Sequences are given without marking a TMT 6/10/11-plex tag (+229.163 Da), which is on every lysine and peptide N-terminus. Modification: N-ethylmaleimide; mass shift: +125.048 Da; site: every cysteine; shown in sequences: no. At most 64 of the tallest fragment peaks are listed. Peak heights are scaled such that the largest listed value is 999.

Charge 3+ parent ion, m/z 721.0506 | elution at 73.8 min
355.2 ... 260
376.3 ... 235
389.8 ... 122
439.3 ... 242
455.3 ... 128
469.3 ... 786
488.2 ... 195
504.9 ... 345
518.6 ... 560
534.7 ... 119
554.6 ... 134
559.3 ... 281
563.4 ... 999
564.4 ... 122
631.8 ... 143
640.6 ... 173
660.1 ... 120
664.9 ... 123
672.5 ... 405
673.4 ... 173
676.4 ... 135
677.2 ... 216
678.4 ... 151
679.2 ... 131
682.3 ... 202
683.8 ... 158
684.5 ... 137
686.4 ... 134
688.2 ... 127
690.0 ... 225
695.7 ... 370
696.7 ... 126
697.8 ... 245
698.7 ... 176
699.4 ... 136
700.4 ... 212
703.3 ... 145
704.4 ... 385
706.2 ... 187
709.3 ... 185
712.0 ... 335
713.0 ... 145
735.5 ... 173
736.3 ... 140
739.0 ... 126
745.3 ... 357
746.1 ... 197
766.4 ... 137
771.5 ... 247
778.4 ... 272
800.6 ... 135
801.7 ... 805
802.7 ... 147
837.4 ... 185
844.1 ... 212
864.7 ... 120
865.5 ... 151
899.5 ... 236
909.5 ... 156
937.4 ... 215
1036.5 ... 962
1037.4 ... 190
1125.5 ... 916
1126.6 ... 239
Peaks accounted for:
ion	m/z
y10^2+	563.4
b6	1036.5
y10	1125.5
b11^2+	801.7
b5^2+	469.3
b6^2+	518.6
y6	672.5
b9^2+	695.7
b10^2+	745.3
y5	559.3
b4^2+	355.2
y7	771.5
b2-H2O	439.3
y10 M+1	1126.6
y8	899.5
b5 or b14^2+	937.4
y4	488.2
b6 M+1	1037.4
b4	709.3
b12^2+	837.4
y6 M+1	673.4
b8^2+	631.8
Putative peptide: INHDCVPEQVIAEAIR
Probability: 99%
Chemical formula: C91[13C]4H154N25[15N]O29S
Matched intensity: 55%
Cleavages seen: 8 of 15
Source protein: Phosphatidylinositol 4,5-bisphosphate 3-kinase catalytic subunit alpha isoform (Pik3ca, P42337)
Residues the ladder does not order: I1-D4, P7-E8, E13-R16

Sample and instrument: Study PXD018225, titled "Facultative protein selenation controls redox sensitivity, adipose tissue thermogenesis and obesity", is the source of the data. The specimen is from Mus musculus. Enzyme: trypsin. Instrument: LTQ Orbitrap Velos; fragmentation: CID. Fragment m/z values are accurate only to about 0.5.